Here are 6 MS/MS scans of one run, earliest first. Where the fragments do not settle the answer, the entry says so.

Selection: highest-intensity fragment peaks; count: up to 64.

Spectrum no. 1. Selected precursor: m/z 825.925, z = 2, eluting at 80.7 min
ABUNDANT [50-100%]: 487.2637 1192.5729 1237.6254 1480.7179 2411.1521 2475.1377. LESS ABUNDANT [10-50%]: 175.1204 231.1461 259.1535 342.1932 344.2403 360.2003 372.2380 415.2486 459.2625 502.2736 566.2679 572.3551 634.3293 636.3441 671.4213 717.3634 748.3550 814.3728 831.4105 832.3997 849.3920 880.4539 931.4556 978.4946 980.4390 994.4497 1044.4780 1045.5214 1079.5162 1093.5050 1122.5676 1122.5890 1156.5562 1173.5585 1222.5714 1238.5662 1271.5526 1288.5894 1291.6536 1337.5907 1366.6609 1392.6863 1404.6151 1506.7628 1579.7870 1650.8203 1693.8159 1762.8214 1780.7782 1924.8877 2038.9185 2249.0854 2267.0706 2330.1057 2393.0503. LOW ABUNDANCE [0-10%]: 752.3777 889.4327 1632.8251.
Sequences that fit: {"(+144.10)-NTVIVMTSNLGSDR": "99%"}
Precursor neutral mass: 1649.835 Da
Marked peaks: 175.12 y1 | 748.36 y7 | 849.39 y8 | 980.44 y9 | 1079.52 y10 | 1291.65 y12 | 259.15 b1 | 360.20 b2 | 459.26 b3 | 572.36 b4 | 671.42 b5 | 831.41 y8-18 | 342.19 b2-18

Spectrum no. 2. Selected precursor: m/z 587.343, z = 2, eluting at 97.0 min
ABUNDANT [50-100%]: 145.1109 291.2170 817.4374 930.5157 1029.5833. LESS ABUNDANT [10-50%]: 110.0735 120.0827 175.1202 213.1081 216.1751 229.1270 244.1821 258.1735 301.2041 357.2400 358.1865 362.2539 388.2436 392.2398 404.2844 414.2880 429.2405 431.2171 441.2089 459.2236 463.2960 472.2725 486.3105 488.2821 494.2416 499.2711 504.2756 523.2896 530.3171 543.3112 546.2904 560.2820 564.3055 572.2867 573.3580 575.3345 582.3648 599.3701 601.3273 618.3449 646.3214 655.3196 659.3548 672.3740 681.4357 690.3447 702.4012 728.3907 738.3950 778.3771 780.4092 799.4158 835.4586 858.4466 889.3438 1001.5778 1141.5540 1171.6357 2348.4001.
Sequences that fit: {"(+144.10)-VLDELTLAR": "99%"}
Precursor neutral mass: 1172.671 Da
Marked peaks: 175.12 y1 | 573.36 y5 | 702.40 y6 | 817.44 y7 | 930.52 y8 | 244.18 b1 | 601.33 b4 | 229.13 y2-17 | 799.42 y7-18

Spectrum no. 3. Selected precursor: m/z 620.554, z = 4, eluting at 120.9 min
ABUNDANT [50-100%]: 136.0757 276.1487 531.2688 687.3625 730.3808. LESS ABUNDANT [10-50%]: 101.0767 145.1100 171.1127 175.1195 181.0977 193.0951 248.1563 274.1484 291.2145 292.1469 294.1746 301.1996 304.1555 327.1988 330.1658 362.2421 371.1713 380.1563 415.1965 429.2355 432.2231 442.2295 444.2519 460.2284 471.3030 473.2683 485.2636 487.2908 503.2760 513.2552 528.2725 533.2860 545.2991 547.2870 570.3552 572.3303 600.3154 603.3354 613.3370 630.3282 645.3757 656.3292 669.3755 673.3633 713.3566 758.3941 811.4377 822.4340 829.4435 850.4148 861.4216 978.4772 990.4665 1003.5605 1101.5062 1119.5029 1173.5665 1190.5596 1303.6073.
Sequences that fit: {"(+144.10)-MPSAVGYQPTLAEEMGQLQER": "99%"}
Precursor neutral mass: 2478.187 Da
Marked peaks: 175.12 y1 | 304.16 y2 | 432.22 y3 | 545.30 y4 | 673.36 y5 | 730.38 y6 | 861.42 y7 | 990.47 y8 | 1119.50 y9 | 1190.56 y10 | 1303.61 y11 | 276.15 b1 | 460.23 b3 | 531.27 b4 | 630.33 b5 | 687.36 b6 | 850.41 b7 | 978.48 b8 | 415.20 y3-17 | 528.27 y4-17 | 656.33 y5-17 | 713.36 y6-17 | 1101.51 y9-18 | 442.23 b3-18 | 513.26 b4-18 | 248.16 a1 | 503.28 a4 | 171.11 AV internal | 136.08 Imm-Y | 145.11 tag ion

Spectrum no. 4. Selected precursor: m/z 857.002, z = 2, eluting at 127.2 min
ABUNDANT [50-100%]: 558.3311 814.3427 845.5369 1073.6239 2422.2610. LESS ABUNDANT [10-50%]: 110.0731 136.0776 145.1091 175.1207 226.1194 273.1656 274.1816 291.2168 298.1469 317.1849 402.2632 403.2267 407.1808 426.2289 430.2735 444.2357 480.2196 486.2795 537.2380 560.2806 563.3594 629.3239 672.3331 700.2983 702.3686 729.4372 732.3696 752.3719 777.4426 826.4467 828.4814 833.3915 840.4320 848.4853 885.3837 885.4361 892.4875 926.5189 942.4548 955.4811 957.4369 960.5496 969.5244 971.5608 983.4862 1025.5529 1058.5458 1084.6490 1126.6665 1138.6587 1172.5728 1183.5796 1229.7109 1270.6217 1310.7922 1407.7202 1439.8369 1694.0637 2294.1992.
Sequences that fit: {"(+144.10)-TALQIALAIRDEVR": "90%"}
Precursor neutral mass: 1711.989 Da
Marked peaks: 175.12 y1 | 274.18 y2 | 403.23 y3 | 971.56 y8 | 486.28 y8^2 | 430.27 b3 | 558.33 b4 | 1310.79 b11 | 1439.84 b12 | 1025.55 y9-17 | 1138.66 y10-17 | 848.49 prec-17^2 | 145.11 tag ion

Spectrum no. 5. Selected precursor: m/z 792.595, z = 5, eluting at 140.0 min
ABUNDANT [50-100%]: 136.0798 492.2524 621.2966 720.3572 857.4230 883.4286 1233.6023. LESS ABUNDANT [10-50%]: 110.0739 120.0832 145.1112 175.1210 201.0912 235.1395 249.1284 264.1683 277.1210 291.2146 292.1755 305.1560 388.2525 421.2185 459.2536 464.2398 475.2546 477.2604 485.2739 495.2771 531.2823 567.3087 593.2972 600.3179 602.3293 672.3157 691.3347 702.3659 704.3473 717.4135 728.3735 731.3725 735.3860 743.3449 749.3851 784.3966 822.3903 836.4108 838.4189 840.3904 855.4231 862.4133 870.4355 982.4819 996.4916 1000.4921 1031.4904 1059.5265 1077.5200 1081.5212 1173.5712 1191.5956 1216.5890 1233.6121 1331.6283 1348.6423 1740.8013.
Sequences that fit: {"(+144.10)-FEAEVYVLSK(+144.10)EEGGRHTPFFNGYRPQFYFR": "90%"}
Precursor neutral mass: 3957.939 Da
Marked peaks: 175.12 y1 | 857.42 y6 | 1233.61 y9 | 292.18 b1 | 421.22 b2 | 492.25 b3 | 621.30 b4 | 720.36 b5 | 883.43 b6 | 982.48 b7 | 305.16 y2-17 | 743.34 y5-17 | 840.39 y6-17 | 996.49 y7-17 | 1216.59 y9-17 | 702.37 b5-18 | 593.30 a4 | 531.28 K(+144.10)EE internal | 110.07 Imm-H | 120.08 Imm-F

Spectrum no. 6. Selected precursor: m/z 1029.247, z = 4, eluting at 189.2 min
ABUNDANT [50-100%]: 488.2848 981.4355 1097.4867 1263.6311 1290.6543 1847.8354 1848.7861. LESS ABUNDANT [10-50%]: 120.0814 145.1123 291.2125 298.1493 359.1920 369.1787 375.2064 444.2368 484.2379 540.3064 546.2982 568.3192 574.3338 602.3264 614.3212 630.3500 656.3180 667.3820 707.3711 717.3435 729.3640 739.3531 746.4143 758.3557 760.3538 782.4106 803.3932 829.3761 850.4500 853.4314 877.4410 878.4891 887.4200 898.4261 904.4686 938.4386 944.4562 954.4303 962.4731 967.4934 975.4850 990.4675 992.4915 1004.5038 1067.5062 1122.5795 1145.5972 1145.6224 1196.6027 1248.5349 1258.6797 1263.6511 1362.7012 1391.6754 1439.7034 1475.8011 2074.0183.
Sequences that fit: {"(+144.10)-MVILMDDEGRENEGDLIMAAEFVTPAAINFMVSQGR": "60%"}
Precursor neutral mass: 4112.959 Da
Marked peaks: 546.30 y5 | 938.44 y8 | 1122.58 y10 | 1290.65 y12 | 1391.68 y13 | 962.47 b7 | 717.34 b11^2 | 1848.79 b15 | 981.44 b16^2 | 944.46 b7-18 | 120.08 Imm-F

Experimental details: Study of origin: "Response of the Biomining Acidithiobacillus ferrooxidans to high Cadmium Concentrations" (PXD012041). The material is from Acidithiobacillus ferrooxidans ATCC 53993. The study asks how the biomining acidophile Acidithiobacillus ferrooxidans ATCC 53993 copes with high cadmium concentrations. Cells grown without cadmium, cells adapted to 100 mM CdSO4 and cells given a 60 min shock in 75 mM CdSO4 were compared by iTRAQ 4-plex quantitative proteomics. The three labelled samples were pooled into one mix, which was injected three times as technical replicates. Sample conditions: strain: ATCC 53993; material: cells; itraq mix: control (114), adapted to 100 mM CdSO4 (115), 60 min shock in 75 mM CdSO4 (116). Digestion was done with trypsin. Run on TripleTOF 5600.